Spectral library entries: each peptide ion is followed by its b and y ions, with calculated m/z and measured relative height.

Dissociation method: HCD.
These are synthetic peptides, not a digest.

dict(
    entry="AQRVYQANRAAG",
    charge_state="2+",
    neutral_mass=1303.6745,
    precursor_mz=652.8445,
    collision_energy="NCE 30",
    mz=np.array([147.076,200.103,218.114,356.204,455.272,488.258,544.291,553.297,559.295,579.810,615.329,618.336,687.353,746.394,817.432,850.417,931.474,949.485]),
    intensity=np.array([7,37,12,50,10,11,100,14,34,25,42,18,28,28,14,60,15,63]),
    ann=["y2","b2","y3","b3","b4","y5","b9²⁺","y10²⁺","y6","b10²⁺","b11²⁺","b5","y7","b6","b7","y8","b8","y9"]
)

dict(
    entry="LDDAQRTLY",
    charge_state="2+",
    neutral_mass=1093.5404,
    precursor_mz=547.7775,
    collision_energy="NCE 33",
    mz=np.array([182.081,229.118,295.165,344.145,350.175,552.314,680.373,699.342,751.410,800.390,866.437,913.474]),
    intensity=np.array([47,24,4,17,3,12,24,7,44,16,100,15]),
    ann=["y1","b2","y2","b3","b6²⁺","y4","y5","b6","y6","b7","y7","b8"]
)

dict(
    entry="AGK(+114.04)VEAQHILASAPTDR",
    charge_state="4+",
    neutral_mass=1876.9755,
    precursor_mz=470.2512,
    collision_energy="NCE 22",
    mz=np.array([175.119,244.627,280.145,290.146,371.204,387.884,391.194,440.574,464.253,468.238,470.244,488.246,524.780,559.283,581.322,599.315,616.841,660.357,670.352,695.875,717.353,1048.553]),
    intensity=np.array([3,99,5,3,4,2,19,3,2,2,27,100,11,4,17,5,29,52,1,23,1,1]),
    ann=["y1","y4²⁺","y5²⁺","y2","b3","b10³⁺","y3","b12³⁺","b13³⁺","b8²⁺","y13³⁺","y4","b9²⁺","y5","b10²⁺","b5","b11²⁺","b12²⁺","b6","b13²⁺","y7","b9"]
)

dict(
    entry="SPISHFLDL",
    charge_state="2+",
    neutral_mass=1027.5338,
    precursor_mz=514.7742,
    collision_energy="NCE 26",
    mz=np.array([132.102,185.092,247.129,298.176,335.171,360.213,385.208,391.713,422.732,449.227,471.258,507.281,522.267,644.340,669.336,731.372,782.420,844.456,897.446,941.509]),
    intensity=np.array([46,35,93,10,12,5,3,10,6,100,88,6,15,8,39,34,62,39,63,6]),
    ann=["y1","b2","y2","b3","b6²⁺","y3","b4","b7²⁺","y7²⁺","b8²⁺","y8²⁺","y4","b5","y5","b6","y6","b7","y7","b8","y8"]
)

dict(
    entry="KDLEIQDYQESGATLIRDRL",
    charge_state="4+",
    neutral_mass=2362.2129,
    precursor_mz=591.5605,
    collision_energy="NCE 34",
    mz=np.array([132.102,244.129,288.203,357.213,364.203,367.884,393.253,403.230,421.716,443.777,479.296,486.256,507.806,551.322,599.340,615.844,679.873,727.398,761.405,818.918,842.425,882.947,1005.489,1133.547]),
    intensity=np.array([10,11,16,11,3,1,2,2,3,7,6,25,30,78,29,100,54,7,14,14,29,2,5,1]),
    ann=["y1","b2","y2","b3","b6²⁺","y10³⁺","y6²⁺","y3","b7²⁺","y7²⁺","y8²⁺","b4","y9²⁺","y10²⁺","b5","y11²⁺","y12²⁺","b6","y13²⁺","y14²⁺","b7","y15²⁺","b8","b9"]
)

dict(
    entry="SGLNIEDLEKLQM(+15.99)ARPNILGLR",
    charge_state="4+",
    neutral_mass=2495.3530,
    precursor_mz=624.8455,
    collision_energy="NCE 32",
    mz=np.array([145.061,175.119,258.145,372.188,485.272,505.317,509.305,578.835,590.014,628.356,642.864,671.370,699.406,709.065,737.060,747.079,763.453,782.488,784.774,827.975,884.517,906.470,942.030,1006.552]),
    intensity=np.array([18,33,35,33,11,15,9,11,26,56,38,100,71,64,9,94,53,20,11,45,23,17,35,44]),
    ann=["b2","y1","b3","b4","b5","y9²⁺","y13³⁺","y10²⁺","y15³⁺","y16³⁺","y11²⁺","y17³⁺","y12²⁺","y18³⁺","b20³⁺","y19³⁺","y13²⁺","y7","y20³⁺","y14²⁺","y15²⁺","b16²⁺","y16²⁺","y17²⁺"]
)

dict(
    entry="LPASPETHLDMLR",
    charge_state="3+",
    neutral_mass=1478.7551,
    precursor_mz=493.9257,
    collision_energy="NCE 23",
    mz=np.array([211.144,417.211,443.234,534.270,556.282,595.309,599.798,635.316,647.354,683.843]),
    intensity=np.array([16,8,20,8,48,4,40,100,8,84]),
    ann=["b2","b8²⁺","y7²⁺","y4","y9²⁺","b6","y10²⁺","y11²⁺","y5","y12²⁺"]
)

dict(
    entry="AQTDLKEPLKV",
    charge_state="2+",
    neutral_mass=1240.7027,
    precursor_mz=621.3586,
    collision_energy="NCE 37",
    mz=np.array([118.086,200.103,246.181,301.151,359.265,416.178,456.318,471.287,529.262,585.361,713.456,786.399,826.540,941.567,996.536,1042.614]),
    intensity=np.array([3,100,82,11,7,13,68,4,12,12,13,22,15,16,8,27]),
    ann=["y1","b2","y2","b3","y3","b4","y4","y8²⁺","b5","y5","y6","b7","y7","y8","b9","y9"]
)